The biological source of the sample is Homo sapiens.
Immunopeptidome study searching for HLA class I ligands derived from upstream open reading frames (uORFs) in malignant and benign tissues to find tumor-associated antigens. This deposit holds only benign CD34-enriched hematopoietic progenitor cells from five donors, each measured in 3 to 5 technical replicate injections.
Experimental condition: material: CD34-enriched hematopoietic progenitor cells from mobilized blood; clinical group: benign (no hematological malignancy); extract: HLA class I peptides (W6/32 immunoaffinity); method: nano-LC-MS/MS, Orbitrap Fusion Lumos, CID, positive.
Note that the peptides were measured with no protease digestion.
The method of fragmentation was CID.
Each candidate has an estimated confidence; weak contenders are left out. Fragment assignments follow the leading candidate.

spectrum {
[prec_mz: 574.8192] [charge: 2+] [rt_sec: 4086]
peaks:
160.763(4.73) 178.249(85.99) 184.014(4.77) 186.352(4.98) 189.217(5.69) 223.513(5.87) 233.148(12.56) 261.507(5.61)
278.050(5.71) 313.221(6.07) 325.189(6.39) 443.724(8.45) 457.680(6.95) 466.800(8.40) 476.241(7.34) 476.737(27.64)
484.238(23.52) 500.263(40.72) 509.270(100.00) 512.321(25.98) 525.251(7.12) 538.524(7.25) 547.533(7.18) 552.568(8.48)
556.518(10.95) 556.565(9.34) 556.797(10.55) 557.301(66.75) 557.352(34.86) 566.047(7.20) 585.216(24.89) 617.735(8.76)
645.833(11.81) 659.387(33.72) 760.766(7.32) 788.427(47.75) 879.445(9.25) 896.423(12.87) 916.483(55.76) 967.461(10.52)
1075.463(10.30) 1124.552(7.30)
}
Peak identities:
mz,ion
233.15,y2 +TL
879.45,y7
512.32,b4
659.39,b5 +F
788.43,b6 +E
916.48,b7 +Q
509.27,b8(2+) +T
500.26,b8-H2O(2+)
Best hit: LRIEFEQTL (firm, 99%)
Mods: none
Elemental formula: C52H85N13O16
Calculated mass: 1147.6237 Da
Taxon: Homo sapiens
Observed mass: 1147.624 Da